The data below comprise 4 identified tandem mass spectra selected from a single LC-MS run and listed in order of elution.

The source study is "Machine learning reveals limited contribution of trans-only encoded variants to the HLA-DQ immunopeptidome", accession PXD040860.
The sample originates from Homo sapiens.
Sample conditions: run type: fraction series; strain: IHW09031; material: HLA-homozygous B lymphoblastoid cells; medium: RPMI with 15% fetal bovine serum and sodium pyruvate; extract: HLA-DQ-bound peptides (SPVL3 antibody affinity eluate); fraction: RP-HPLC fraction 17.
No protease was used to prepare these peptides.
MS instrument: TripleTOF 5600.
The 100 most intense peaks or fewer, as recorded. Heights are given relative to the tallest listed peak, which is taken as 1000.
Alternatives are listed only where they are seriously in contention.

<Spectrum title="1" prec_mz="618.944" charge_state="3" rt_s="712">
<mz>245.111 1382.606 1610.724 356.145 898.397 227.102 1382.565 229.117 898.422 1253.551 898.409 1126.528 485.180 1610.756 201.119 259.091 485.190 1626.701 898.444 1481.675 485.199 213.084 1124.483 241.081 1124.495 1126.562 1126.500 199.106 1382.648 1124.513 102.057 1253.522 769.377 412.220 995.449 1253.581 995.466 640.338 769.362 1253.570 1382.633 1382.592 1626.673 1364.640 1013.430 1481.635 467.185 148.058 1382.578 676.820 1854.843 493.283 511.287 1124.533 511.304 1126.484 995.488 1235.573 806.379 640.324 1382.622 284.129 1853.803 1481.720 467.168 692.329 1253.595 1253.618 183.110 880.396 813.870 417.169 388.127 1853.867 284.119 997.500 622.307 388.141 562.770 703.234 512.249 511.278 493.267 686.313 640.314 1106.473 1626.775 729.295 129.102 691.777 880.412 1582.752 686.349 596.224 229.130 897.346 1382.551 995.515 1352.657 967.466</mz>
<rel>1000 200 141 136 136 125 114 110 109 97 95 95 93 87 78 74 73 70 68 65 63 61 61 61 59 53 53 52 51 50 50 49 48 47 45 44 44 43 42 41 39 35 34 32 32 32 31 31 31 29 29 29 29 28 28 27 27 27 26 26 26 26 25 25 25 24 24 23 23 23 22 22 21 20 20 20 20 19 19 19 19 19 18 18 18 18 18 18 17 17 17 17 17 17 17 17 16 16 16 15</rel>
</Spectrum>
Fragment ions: 148.058 [y1] | 245.111 [y2] | 729.295 [y6] | 1626.701 [y14] | 813.870 [y14++] | 229.117 [b2] | 512.249 [b5] | 640.324 [b6] | 997.500 [b9] | 1126.528 [b10] | 1352.657 [b12] | 676.820 [b12++] | 1481.675 [b13] | 1610.724 [b14] | 227.102 [y2-H2O] | 356.145 [y3-H2O] | 485.190 [y4-H2O] | 622.307 [b6-H2O] | 201.119 [a2] | 1854.843 [prec] | 284.129 [int PDA] | 388.141 [int EEE] | 412.220 [int PDAK] | 511.287 [int PDAKV] | 640.338 [int PDAKVE] | 102.057 [immonium E]
Suggested sequence: IDPDAKVEEEPEEEPE
Match probability: 0.99
Modifications: none | Share of listed intensity explained: 43% | Cleavages seen: 9 of 15 | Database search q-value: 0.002 | Protein match: Endoplasmin (HSP90B1, P14625) | Protein's organism: Homo sapiens

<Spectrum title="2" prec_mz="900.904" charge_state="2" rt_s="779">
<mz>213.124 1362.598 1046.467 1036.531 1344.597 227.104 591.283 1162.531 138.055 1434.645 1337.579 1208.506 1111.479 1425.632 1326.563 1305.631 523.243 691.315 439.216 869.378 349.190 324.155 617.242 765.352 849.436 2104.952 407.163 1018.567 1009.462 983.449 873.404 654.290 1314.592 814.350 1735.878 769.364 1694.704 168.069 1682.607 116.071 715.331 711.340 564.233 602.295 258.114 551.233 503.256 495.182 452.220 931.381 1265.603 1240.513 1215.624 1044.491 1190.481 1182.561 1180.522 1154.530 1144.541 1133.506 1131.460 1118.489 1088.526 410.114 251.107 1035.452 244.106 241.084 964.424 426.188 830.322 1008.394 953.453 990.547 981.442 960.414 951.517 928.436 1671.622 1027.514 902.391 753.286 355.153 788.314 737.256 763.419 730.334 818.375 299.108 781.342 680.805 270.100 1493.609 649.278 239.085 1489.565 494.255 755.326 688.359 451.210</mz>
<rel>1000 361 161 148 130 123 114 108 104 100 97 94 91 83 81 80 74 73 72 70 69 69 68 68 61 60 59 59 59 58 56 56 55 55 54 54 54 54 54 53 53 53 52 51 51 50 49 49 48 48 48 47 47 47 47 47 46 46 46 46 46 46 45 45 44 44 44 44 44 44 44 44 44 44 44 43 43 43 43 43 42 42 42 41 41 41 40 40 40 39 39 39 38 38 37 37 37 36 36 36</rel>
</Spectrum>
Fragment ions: 116.071 [y1] | 213.124 [y2] | 439.216 [y4] | 349.190 [b4] | 873.404 [b10] | 960.414 [b11] | 1162.531 [b13] | 1362.598 [b15] | 324.155 [y3-H2O] | 981.442 [y10-H2O] | 1337.579 [y14-H2O] | 1434.645 [y15-H2O] | 1344.597 [b15-H2O] | 591.283 [int PPPSPD]
Suggested sequence: GPPPPSPDGASSDAEPEPP
Match probability: 0.90
Modifications: none | Share of listed intensity explained: 33% | Cleavages seen: 7 of 18 | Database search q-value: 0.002 | Protein match: Structural maintenance of chromosomes protein 4 (SMC4, Q9NTJ3) | Protein's organism: Homo sapiens

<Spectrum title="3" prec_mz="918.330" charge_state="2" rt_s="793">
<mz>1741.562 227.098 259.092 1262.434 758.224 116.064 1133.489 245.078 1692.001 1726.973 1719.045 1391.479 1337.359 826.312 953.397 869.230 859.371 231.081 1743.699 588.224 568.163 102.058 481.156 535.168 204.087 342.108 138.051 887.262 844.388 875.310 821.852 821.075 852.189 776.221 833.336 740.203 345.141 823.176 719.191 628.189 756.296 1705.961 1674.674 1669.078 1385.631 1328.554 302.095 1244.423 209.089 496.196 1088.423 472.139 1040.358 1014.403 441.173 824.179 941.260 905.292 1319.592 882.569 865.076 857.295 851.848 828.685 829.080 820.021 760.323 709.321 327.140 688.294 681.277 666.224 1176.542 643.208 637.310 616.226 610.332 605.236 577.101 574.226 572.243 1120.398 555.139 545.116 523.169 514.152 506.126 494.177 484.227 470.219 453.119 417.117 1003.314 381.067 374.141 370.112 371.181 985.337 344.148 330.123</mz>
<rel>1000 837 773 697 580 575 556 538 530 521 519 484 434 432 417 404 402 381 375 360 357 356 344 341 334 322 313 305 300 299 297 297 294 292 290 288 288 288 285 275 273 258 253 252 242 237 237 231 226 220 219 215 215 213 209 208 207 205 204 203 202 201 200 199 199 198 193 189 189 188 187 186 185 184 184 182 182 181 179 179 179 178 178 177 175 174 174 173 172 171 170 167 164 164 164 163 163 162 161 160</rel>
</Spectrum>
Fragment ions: 374.141 [y3] | 574.226 [y5] | 245.078 [b2] | 776.221 [b7] | 905.292 [b8] | 1262.434 [b11] | 1391.479 [b12] | 227.098 [y2-H2O] | 342.108 [b3-H2O] | 643.208 [b6-H2O] | 758.224 [b7-H2O] | 887.262 [b8-H2O] | 1244.423 [b11-H2O] | 102.058 [a1]
Suggested sequence: EDDEDGDEVEEEAEEP
Match probability: 0.90
Modifications: none | Share of listed intensity explained: 19% | Cleavages seen: 6 of 15 | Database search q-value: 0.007 | Protein match: Amyloid-beta precursor protein (APP, P05067) | Protein's organism: Homo sapiens

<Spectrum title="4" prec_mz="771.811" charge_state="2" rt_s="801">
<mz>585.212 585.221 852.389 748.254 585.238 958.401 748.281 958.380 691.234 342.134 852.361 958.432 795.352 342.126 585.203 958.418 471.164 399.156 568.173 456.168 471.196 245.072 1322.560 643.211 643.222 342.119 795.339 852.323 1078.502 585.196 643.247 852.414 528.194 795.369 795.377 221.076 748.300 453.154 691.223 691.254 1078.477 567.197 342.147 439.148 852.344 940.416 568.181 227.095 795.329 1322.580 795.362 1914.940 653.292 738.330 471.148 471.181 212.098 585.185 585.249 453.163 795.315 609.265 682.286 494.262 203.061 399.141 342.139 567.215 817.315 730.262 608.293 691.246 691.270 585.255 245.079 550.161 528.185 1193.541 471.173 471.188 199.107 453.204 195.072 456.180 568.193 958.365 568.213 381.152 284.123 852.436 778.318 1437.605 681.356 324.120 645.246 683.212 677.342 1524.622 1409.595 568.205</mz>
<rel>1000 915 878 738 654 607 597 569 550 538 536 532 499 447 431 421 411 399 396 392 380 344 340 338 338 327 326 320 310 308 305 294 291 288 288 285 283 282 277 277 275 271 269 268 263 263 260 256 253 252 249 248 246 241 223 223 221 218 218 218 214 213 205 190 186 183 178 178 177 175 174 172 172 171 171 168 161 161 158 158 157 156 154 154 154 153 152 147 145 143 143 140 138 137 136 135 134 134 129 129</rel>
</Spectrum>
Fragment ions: 221.076 [y2] | 691.246 [y6] | 748.254 [y7] | 958.401 [y9] | 212.098 [b2] | 456.168 [b4] | 585.212 [b5] | 682.286 [b6] | 795.352 [b7] | 852.361 [b8] | 1078.477 [b10] | 1193.541 [b11] | 1322.560 [b12] | 1437.605 [b13] | 203.061 [y2-H2O] | 730.262 [y7-H2O] | 940.416 [y9-H2O] | 195.072 [b2-NH3] | 324.120 [b3-NH3] | 439.148 [b4-NH3] | 567.197 [b5-H2O] | 568.193 [b5-NH3] | 778.318 [b7-NH3] | 284.123 [int GPE] | 342.126 [int PED] | 399.156 [int GPED] | 471.173 [int PEDE] | 494.262 [int PLGPE]
Suggested sequence: NPEDEPLGPEDEDS
Match probability: 0.99
Modifications: none | Share of listed intensity explained: 30% | Cleavages seen: 10 of 13 | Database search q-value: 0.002 | Protein match: B-lymphocyte antigen CD19 (CD19, P15391) | Protein's organism: Homo sapiens